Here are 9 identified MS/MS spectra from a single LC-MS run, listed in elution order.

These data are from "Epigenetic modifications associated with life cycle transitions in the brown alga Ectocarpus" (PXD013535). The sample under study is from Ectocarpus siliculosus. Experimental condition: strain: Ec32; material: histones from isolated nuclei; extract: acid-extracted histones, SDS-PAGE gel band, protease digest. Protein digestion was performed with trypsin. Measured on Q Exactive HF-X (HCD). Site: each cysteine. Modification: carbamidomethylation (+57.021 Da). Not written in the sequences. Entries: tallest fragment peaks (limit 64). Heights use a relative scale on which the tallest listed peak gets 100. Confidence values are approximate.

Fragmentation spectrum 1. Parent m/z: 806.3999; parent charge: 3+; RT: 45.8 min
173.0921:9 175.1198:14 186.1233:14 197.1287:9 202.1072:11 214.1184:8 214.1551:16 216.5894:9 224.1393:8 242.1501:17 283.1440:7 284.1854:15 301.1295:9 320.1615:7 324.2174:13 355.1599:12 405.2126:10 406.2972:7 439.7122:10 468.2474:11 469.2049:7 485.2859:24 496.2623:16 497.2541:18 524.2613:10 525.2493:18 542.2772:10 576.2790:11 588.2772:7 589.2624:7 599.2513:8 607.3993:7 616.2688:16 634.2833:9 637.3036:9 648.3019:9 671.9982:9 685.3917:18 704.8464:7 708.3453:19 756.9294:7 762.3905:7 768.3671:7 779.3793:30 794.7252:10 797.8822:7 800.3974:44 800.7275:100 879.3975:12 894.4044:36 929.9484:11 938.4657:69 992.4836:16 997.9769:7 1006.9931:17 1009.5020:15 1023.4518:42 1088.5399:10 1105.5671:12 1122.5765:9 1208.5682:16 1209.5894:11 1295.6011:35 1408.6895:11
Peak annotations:
- 175.1198: y1+ +R
- 637.3036: y5+
- 708.3453: y6+ +A
- 779.3793: y7+ +A
- 894.4044: y8+ +D
- 1023.4518: y9+ +E
- 576.2790: y10++ +K
- 1208.5682: y11+ +G
- 1295.6011: y12+ +S
- 648.3019: y12++
- 1408.6895: y13+ +I
- 704.8464: y13++
- 938.4657: y17++
- 1006.9931: y18++ +H
- 1088.5399: y19++ +Y
- 242.1501: b2+ +QL
- 405.2126: b3+ +Y
- 542.2772: b4+ +H
- 320.1615: b5++ +P
- 768.3671: b6+ +E
- 1009.5020: b8+ +QI
- 1122.5765: b9+ +I
- 762.3905: b13++
- 929.9484: y17-NH3++
- 997.9769: y18-H2O++
- 224.1393: b2-H2O+
- 524.2613: b4-H2O+
- 525.2493: b4-NH3+
- 879.3975: b7-NH3+
- 439.7122: b7-H2O++
- 992.4836: b8-NH3+
- 496.2623: b8-H2O++
- 1105.5671: b9-NH3+
- 214.1551: a2+
- 800.3974: prec-H2O+++
- 800.7275: prec-NH3+++
- 186.1233: internal GK
- 301.1295: internal YH
- 355.1599: internal PEQ
- 468.2474: internal PEQI
What it could be:
1. QLYHPEQIISGKEDAANNYAR | high, 99%
Calculated mass: 2416.1771 Da; Matched intensity: 75%; Observed mass: 2416.178 Da

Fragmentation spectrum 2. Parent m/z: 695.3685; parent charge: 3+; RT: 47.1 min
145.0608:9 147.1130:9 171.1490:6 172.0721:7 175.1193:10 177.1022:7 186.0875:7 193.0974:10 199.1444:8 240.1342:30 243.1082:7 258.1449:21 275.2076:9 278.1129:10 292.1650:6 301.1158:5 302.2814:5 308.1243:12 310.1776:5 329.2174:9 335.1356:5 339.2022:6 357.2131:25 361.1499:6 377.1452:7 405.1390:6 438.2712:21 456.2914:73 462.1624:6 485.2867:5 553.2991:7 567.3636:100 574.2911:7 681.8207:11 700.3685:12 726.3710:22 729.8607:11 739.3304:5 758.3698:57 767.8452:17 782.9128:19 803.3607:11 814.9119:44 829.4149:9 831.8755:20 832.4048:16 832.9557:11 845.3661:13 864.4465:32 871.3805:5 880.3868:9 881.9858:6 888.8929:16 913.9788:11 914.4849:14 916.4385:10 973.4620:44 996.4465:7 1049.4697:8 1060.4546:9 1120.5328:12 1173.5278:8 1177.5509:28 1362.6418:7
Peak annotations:
- 175.1193: y1+ +R
- 456.2914: y4+ +PAL
- 729.8607: y13++
- 758.3698: y14++ +G
- 864.4465: y16++ +VI
- 913.9788: y17++ +V
- 258.1449: b3+ +ASV
- 357.2131: b4+ +V
- 814.9119: b16++
- 726.3710: y14-CH4SO++
- 881.9858: y17-CH4SO++
- 240.1342: b3-H2O+
- 339.2022: b4-H2O+
- 438.2712: b5-H2O+
- 329.2174: a4+
- 914.4849: y17++ M+1
What it could be:
1. ASVVVIGATNRPNSM(ox)DPALR | fairly high, 90%
Calculated mass: 2083.0844 Da; Matched intensity: 40%; Observed mass: 2083.084 Da

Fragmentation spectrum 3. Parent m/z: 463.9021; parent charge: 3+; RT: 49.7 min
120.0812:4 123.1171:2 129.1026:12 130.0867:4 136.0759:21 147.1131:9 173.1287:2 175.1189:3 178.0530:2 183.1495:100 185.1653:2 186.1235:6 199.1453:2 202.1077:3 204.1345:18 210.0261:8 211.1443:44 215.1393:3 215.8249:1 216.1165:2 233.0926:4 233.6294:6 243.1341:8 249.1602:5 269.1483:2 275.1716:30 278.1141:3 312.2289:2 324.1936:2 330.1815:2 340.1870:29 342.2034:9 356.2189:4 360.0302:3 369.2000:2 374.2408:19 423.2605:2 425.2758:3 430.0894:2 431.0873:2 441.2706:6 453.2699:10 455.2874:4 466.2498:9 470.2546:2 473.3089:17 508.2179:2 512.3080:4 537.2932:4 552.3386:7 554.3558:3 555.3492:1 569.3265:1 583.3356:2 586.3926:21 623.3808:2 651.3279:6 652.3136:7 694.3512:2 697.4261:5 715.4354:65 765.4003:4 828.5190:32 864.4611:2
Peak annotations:
- 175.1189: y1+ +R
- 369.2000: y3+ +GH
- 466.2498: y4+ +P
- 233.6294: y4++
- 537.2932: y5+ +A
- 269.1483: y5++
- 652.3136: y6+ +D
- 765.4003: y7+ +I
- 864.4611: y8+ +V
- 278.1141: b2+ +YN
- 508.2179: b4-H2O+
- 120.0812: immonium F
- 136.0759: immonium Y
What it could be:
1. YNFTVIDAPGHR | fairly high, 90%
Calculated mass: 1388.6837 Da; Matched intensity: 11%; Observed mass: 1388.684 Da

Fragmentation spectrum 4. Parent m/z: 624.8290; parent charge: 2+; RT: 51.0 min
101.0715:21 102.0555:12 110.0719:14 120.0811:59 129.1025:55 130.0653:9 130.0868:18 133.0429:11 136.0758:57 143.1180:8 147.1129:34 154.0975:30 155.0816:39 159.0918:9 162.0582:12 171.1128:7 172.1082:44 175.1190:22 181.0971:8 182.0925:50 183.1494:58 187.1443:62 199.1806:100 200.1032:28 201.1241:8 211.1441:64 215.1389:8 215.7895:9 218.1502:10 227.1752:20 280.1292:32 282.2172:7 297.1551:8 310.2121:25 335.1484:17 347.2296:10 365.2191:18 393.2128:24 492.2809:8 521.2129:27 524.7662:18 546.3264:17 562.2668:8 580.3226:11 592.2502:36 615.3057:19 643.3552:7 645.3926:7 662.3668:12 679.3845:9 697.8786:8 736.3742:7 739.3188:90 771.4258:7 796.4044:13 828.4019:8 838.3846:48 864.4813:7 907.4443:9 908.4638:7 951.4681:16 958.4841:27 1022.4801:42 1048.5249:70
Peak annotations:
- 147.1129: y1+ +K
- 347.2296: y3+ +SL
- 546.3264: y5+ +AQ
- 645.3926: y6+ +V
- 1022.4801: y9+ +DDM(ox)
- 227.1752: b2+ +LI
- 129.1025: y1-H2O+
- 130.0868: y1-NH3+
- 958.4841: y9-CH4SO+
- 199.1806: a2+
- 101.0715: immonium Q
What it could be:
1. LIDDM(ox)VAQSLK | high, 99%
Calculated mass: 1247.6431 Da; Matched intensity: 22%; Observed mass: 1247.643 Da
Likely also present: QAPLVFAGECR, 2+, precursor 624.31. Ions: y1+ 175.1190, b2+ 200.1032, b3+ 297.1551, y2+ 335.1484, y4+ 521.2129, y5+ 592.2502, y6+ 739.3188, y7+ 838.3846, y8+ 951.4681, y9+ 1048.5249

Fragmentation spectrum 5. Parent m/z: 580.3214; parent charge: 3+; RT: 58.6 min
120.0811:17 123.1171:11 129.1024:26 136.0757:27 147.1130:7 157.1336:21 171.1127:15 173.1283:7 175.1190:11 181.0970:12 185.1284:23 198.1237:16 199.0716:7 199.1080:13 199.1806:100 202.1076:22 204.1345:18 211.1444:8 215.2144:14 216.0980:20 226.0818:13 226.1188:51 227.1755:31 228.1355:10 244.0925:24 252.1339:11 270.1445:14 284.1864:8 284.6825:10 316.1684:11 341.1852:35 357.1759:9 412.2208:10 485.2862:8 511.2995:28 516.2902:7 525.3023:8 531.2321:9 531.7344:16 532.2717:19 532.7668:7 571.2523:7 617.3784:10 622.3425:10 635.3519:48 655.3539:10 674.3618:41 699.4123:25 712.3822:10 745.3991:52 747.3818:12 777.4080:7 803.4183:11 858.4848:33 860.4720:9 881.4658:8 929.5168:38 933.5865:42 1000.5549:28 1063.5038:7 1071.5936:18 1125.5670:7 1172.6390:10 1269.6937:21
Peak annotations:
- 147.1130: y1+ +K
- 204.1345: y2+ +G
- 511.2995: y5+ +GLH
- 674.3618: y6+ +Y
- 745.3991: y7+ +A
- 858.4848: y8+ +L
- 929.5168: y9+ +A
- 1000.5549: y10+ +A
- 1071.5936: y11+ +A
- 1172.6390: y12+ +T
- 1269.6937: y13+ +P
- 635.3519: y13++
- 227.1755: b2+ +II
- 881.4658: b9+
- 129.1024: y1-H2O+
- 199.1806: a2+
- 157.1336: internal AL-CO
- 171.1127: internal GL
- 181.0970: internal PT-H2O
- 185.1284: internal AL
- 199.1080: internal PT
- 216.0980: internal NE-CO
- 226.0818: internal NE-H2O
- 228.1355: internal IN
- 244.0925: internal NE
- 252.1339: internal PTA-H2O
- 270.1445: internal PTA
- 357.1759: internal INE
- 412.2208: internal PTAAA
- 525.3023: internal PTAAAL
- 136.0757: immonium Y
What it could be:
1. IINEPTAAALAYGLHGK | high, 99%
Calculated mass: 1737.9414 Da; Matched intensity: 62%; Observed mass: 1737.942 Da

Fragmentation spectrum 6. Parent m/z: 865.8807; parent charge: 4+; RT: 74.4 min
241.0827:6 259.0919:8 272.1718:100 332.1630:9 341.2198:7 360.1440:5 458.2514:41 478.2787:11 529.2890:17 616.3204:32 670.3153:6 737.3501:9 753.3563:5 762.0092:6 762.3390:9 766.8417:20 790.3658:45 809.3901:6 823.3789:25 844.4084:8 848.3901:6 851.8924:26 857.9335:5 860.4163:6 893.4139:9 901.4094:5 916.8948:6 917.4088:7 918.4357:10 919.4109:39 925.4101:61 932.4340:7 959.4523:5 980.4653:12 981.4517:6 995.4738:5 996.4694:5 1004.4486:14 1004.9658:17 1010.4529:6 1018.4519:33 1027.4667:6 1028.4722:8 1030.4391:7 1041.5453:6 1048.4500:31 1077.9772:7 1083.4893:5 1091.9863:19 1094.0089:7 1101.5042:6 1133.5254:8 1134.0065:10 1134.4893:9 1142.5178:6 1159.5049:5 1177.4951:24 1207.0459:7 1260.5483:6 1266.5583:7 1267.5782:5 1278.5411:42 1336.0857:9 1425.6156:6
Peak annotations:
- 272.1718: y2+ +PR
- 458.2514: y3+ +W
- 529.2890: y4+ +A
- 616.3204: y5+ +S
- 919.4109: y7+ +E(me)C
- 1048.4500: y8+ +E
- 1177.4951: y9+ +E
- 1278.5411: y10+ +T
- 1425.6156: y11+ +F
- 341.2198: b3+ +NLI
- 478.2787: b4+ +H
- 766.8417: b15++
- 823.3789: b16++ +I
- 851.8924: b17++ +G
- 925.4101: b18++ +M(ox)
- 1018.4519: b19++ +W
- 1091.9863: b20++ +F
- 1142.5178: b21++ +T
- 762.0092: b21+++
- 1030.4391: y8-H2O+
- 916.8948: b18-NH3++
- 1134.0065: b21-NH3++
- 241.0827: internal EE-H2O
- 259.0919: internal EE
- 762.3390: b21+++ M+1
What it could be:
1. NLIHGSDGGESAQHEIGM(ox)WFTEEE(me)CSAWPR | high, 98%
Calculated mass: 3459.4885 Da; Matched intensity: 65%; Observed mass: 3459.494 Da

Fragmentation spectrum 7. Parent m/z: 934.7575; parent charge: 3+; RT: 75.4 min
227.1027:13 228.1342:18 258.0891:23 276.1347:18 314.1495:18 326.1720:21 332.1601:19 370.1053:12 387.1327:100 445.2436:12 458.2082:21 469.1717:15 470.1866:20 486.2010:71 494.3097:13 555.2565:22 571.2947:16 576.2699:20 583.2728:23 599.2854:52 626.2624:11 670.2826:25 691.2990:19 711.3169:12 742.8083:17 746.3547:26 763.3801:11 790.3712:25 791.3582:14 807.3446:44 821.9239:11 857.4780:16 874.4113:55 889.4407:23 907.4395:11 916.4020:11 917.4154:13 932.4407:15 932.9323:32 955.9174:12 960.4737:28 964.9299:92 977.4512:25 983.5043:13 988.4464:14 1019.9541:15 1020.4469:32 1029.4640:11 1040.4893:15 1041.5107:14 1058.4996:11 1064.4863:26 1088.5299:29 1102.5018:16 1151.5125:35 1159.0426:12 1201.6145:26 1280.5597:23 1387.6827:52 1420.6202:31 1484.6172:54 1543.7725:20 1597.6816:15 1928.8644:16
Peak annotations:
- 555.2565: y4+
- 670.2826: y5+ +D
- 807.3446: y6+ +H
- 977.4512: y8+ +GI
- 1064.4863: y9+ +S
- 1151.5125: y10+ +S
- 576.2699: y10++
- 1280.5597: y11+ +E
- 1484.6172: y13+ +GM(ox)
- 742.8083: y13++
- 1597.6816: y14+ +I
- 916.4020: y16++ +SF
- 1928.8644: y17+ +P
- 964.9299: y17++
- 1102.5018: y19++ +FQ
- 1159.0426: y20++ +L
- 258.0891: b2+ +CP
- 387.1327: b3+ +E
- 486.2010: b4+ +V
- 599.2854: b5+ +L
- 746.3547: b6+ +F
- 874.4113: b7+ +Q
- 1058.4996: b9+ +PS
- 1420.6202: y13-CH4SO+
- 932.9323: y17-CH4SO++
- 955.9174: y17-H2O++
- 1019.9541: y18-H2O++
- 1020.4469: y18-NH3++
- 1040.4893: b9-H2O+
- 458.2082: a4+
- 571.2947: a5+
- 227.1027: internal PE
- 276.1347: internal FQ
- 314.1495: internal PSF-H2O
- 326.1720: internal PEV
- 332.1601: internal PSF
- 445.2436: internal PSFI
What it could be:
1. CPEVLFQPSFIGM(ox)ESSGIHDCTFK | high, 99%
Calculated mass: 2801.2499 Da; Matched intensity: 69%; Observed mass: 2801.251 Da
Likely also present: LNVGVGELQAVVDSEQGR, 2+, precursor 935.49. Ions: b2+ 228.1342, y6+ 691.2990, y7+ 790.3712, y8+ 889.4407, y9+ 960.4737, y10+ 1088.5299, y11+ 1201.6145, y13+ 1387.6827, y15+ 1543.7725

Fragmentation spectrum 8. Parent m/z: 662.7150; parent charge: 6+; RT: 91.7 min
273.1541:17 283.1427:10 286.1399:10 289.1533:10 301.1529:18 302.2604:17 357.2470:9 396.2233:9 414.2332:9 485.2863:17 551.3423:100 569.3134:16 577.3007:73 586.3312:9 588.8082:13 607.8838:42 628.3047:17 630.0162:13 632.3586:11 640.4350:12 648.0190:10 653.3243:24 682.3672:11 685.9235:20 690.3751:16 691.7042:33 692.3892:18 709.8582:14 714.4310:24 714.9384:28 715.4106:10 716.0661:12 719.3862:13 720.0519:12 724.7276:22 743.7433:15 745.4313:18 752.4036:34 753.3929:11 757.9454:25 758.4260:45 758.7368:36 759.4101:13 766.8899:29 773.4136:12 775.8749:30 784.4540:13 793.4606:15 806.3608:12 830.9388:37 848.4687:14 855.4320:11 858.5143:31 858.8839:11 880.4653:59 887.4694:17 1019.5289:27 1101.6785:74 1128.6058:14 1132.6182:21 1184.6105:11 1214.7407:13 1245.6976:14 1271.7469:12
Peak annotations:
- 357.2470: y3+ +LPK
- 640.4350: y6+ +AVL
- 1101.6785: y10+
- 551.3423: y10++
- 1214.7407: y11+ +L
- 607.8838: y11++
- 685.9235: y13++ +GV
- 714.4310: y14++ +G
- 757.9454: y15++ +S
- 793.4606: y16++ +A
- 588.8082: b10++
- 653.3243: b11++ +E
- 709.8582: b12++ +L
- 766.8899: b13++ +N
- 830.9388: b14++ +K
- 887.4694: b15++ +L
- 691.7042: b18+++ +LGE
- 724.7276: b19+++ +V
- 758.4260: b20+++ +T
- 784.4540: y16-H2O++
- 1128.6058: b20-NH3++
- 286.1399: internal GEV
- 714.9384: y14++ M+1
What it could be:
1. HIQLAVRNDEELNKLLGEVTIASGGVLPNIHAVLLPK | fairly high, 90%
Calculated mass: 3970.2368 Da; Matched intensity: 46%; Observed mass: 3970.246 Da

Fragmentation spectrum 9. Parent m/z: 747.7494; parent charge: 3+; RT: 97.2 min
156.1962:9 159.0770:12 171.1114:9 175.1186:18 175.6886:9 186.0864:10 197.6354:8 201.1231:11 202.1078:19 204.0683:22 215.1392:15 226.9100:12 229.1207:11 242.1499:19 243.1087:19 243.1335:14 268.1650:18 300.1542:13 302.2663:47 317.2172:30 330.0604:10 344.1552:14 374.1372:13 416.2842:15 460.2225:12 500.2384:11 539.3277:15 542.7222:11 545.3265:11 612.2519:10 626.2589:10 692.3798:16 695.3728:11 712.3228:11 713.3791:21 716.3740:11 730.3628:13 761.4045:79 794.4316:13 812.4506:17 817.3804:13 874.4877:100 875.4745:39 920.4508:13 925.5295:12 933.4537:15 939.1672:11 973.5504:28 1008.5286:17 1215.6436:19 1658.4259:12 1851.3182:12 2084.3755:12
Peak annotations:
- 317.2172: y3+ +GLK
- 416.2842: y4+ +V
- 545.3265: y5+ +E
- 761.4045: y7+ +SE
- 874.4877: y8+ +I
- 973.5504: y9+ +V
- 1215.6436: y12+ +GGQ
- 713.3791: b7+
- 812.4506: b8+ +V
- 925.5295: b9+ +L
- 268.1650: b3-H2O+
- 695.3728: b7-H2O+
- 794.4316: b8-H2O+
- 243.1087: internal GGQ
- 300.1542: internal DLA
- 344.1552: internal TGGQ
What it could be:
1. ATLQDLAVLTGGQVISEEVGLK | fairly high, 90%
Calculated mass: 2240.2264 Da; Matched intensity: 44%; Observed mass: 2240.226 Da